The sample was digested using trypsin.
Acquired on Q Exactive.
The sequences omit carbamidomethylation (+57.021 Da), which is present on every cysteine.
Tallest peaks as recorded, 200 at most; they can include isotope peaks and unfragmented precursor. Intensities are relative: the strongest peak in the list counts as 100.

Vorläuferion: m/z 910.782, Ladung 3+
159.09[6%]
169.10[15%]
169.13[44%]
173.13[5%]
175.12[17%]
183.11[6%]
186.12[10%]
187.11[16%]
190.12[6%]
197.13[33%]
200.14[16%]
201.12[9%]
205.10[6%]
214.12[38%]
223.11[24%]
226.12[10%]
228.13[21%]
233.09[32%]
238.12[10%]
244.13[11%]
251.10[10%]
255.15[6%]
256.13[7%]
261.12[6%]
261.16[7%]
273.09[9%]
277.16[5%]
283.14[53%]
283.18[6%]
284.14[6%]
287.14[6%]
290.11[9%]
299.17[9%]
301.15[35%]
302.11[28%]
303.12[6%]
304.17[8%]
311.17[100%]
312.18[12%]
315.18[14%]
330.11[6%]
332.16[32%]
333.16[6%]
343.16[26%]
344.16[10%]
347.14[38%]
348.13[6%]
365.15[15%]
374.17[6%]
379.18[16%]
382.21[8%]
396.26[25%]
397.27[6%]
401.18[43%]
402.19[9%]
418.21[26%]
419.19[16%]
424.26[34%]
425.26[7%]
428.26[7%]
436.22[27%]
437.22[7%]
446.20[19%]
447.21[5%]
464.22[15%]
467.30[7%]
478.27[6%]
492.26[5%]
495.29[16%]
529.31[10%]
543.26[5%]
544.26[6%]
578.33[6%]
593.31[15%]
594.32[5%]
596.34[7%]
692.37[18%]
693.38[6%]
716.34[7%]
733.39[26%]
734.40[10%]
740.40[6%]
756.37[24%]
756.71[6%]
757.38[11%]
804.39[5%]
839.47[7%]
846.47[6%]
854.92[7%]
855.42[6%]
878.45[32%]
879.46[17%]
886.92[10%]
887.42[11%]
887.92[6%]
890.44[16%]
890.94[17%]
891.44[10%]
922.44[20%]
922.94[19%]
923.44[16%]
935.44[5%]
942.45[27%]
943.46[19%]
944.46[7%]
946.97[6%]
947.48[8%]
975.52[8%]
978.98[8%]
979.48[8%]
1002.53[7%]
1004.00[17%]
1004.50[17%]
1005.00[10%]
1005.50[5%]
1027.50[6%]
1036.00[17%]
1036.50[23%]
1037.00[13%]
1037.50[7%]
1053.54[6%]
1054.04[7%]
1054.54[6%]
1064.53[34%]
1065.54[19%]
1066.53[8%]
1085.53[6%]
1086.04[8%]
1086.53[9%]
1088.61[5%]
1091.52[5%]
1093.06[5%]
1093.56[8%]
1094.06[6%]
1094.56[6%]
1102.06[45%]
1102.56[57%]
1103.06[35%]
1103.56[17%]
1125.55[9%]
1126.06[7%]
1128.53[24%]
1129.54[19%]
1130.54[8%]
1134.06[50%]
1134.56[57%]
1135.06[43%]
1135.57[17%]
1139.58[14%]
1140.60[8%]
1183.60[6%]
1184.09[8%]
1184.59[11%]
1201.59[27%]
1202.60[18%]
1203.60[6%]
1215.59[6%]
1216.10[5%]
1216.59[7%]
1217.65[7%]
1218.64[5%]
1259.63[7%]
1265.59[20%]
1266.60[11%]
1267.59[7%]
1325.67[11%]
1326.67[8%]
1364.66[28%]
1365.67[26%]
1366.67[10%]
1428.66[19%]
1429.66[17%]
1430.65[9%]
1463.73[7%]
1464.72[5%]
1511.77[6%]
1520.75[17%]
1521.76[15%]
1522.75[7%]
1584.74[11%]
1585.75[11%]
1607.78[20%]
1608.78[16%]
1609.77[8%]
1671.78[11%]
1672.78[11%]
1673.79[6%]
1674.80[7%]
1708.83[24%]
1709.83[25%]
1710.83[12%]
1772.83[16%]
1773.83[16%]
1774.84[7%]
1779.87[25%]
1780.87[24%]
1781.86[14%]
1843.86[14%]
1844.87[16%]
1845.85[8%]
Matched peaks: y_1 at 175.12, y_3 at 379.18, y_4 at 492.26, y_5 at 593.31, y_6 at 756.37, y_7 at 942.45, y_8 at 1128.53, y_9 at 1265.59, y_10 at 1428.66, y_12 at 1584.74, y_13 at 1671.78, y_14 at 1772.83, y_14(2+) at 886.92, y_15 at 1843.86, y_15(2+) at 922.44, y_16(2+) at 978.98, y_17(2+) at 1036.00, y_18(2+) at 1085.53, y_19(2+) at 1134.06, y_20(2+) at 1215.59, b_3 at 214.12, b_4 at 301.15, b_5 at 464.22, y_3-64 at 315.18, y_4-17(2+) at 238.12, y_5-64 at 529.31, y_6-64 at 692.37, y_7-64 at 878.45, y_8-64 at 1064.53, y_9-64 at 1201.59, y_10-64 at 1364.66, y_11-64 at 1463.73, y_12-64 at 1520.75, y_13-64 at 1607.78, y_14-64 at 1708.83, y_14-64(2+) at 854.92, y_15-64 at 1779.87, y_15-64(2+) at 890.44, y_17-64(2+) at 1004.00, y_17-17(2+) at 1027.50, y_18-64(2+) at 1053.54, y_19-64(2+) at 1102.06, y_19-17(2+) at 1125.55, y_20-64(2+) at 1183.60, b_4-18 at 283.14, b_5-18 at 446.20, b_6-18 at 543.26, a_3 at 186.12, a_5 at 436.22, prec(2+) at 1365.67, internal GVS-18 at 226.12, internal GVS at 244.13, internal NIA at 299.17, internal PVN at 311.17, internal PVNI at 424.26, internal PVNIA at 495.29, internal PVNIAT at 596.34, Imm-W at 159.09, b_4-18 13C at 284.14, internal PVNI 13C at 425.26, a_5 13C at 437.22, b_5-18 13C at 447.21, y_5 13C at 594.32, y_6-64 13C at 693.38, y_6 13C at 757.38, y_14-64(2+) 13C at 855.42, y_7-64 13C at 879.46, y_14(2+) 13C at 887.42, y_14(2+) 13C2 at 887.92, y_15-64(2+) 13C at 890.94, y_15-64(2+) 13C2 at 891.44, y_15(2+) 13C at 922.94, y_15(2+) 13C2 at 923.44, y_7 13C at 943.46, y_7 13C2 at 944.46, y_16(2+) 13C at 979.48, y_17-64(2+) 13C at 1004.50, y_17-64(2+) 13C2 at 1005.00, y_17-64(2+) 13C3 at 1005.50, y_17(2+) 13C at 1036.50, y_17(2+) 13C2 at 1037.00, y_17(2+) 13C3 at 1037.50, y_18-64(2+) 13C at 1054.04, y_8-64 13C at 1065.54, y_8-64 13C2 at 1066.53, y_18(2+) 13C at 1086.04, y_18(2+) 13C2 at 1086.53, y_19-64(2+) 13C at 1102.56, y_19-64(2+) 13C2 at 1103.06, y_19-64(2+) 13C3 at 1103.56, y_19-17(2+) 13C at 1126.06, y_8 13C at 1129.54, y_8 13C2 at 1130.54, y_19(2+) 13C at 1134.56, y_19(2+) 13C2 at 1135.06, y_19(2+) 13C3 at 1135.57, y_20-64(2+) 13C at 1184.09, y_20-64(2+) 13C2 at 1184.59, y_9-64 13C at 1202.60, y_9-64 13C2 at 1203.60, y_20(2+) 13C at 1216.10, y_20(2+) 13C2 at 1216.59, y_9 13C at 1266.60, y_10 13C at 1429.66, y_10 13C2 at 1430.65, y_11-64 13C at 1464.72, y_12-64 13C at 1521.76, y_12 13C at 1585.75, y_13-64 13C at 1608.78, y_13-64 13C2 at 1609.77, y_13 13C at 1672.78, y_13 13C2 at 1673.79, y_13 13C3 at 1674.80, y_14-64 13C at 1709.83, y_14-64 13C2 at 1710.83, y_14 13C at 1773.83, y_14 13C2 at 1774.84, y_15-64 13C at 1780.87, y_15-64 13C2 at 1781.86, y_15 13C at 1844.87
Possible peptides:
#1 GGVSYPVNIATSGVYHWWYTIGM[+15.9949]R - 99%
Elemental formula: C127H180N32O34S; Theoretical neutral mass: 2729.3060 Da; Explained intensity: 69%; Bonds covered: 19 of 23; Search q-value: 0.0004; Observed mass: 2729.324 Da; Residues the ladder does not order: G1-V3, G13-V14, G22-M23